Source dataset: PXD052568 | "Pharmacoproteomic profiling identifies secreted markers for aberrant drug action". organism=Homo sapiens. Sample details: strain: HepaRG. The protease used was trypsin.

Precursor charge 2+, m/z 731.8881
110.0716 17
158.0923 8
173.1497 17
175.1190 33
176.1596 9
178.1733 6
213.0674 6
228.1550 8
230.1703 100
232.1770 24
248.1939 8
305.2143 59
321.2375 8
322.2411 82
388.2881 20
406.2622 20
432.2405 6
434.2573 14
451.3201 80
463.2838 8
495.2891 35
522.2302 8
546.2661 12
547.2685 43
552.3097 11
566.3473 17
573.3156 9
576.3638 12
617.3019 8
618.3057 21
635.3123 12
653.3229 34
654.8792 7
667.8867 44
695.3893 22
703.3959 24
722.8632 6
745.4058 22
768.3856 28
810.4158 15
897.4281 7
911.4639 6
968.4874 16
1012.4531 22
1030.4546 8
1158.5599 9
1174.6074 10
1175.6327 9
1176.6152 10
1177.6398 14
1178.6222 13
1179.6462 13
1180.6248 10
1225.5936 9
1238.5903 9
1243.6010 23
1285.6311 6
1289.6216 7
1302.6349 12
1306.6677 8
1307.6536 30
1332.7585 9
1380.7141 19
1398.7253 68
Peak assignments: cleaved tag = 305.2143 | y1+ = 451.3201 | b1+ = 495.2891 | b2+ = 552.3097 | y2+ = 566.3473 | y3+ = 695.3893 | b4+ = 768.3856 | y4+ = 810.4158 | b5+ = 897.4281 | y5+ = 911.4639 | y6+ = 968.4874 | b6+ = 1012.4531
Best candidate: [+304.2071]-W[+3.9949]GTDEDK[+304.2071]
Match confidence: fairly confident
Also possible: none
PTMs: a TMTpro tag on the N-terminus, oxidation to kynurenine on W1 and a TMTpro tag on K7
Mass error: +1.4 ppm
Intensity explained: 25%
Source protein: Annexin A3 (ANXA3, P12429)
Position in protein: 190-196
Measured neutral mass: 1461.762 Da
Residues the ladder does not order: none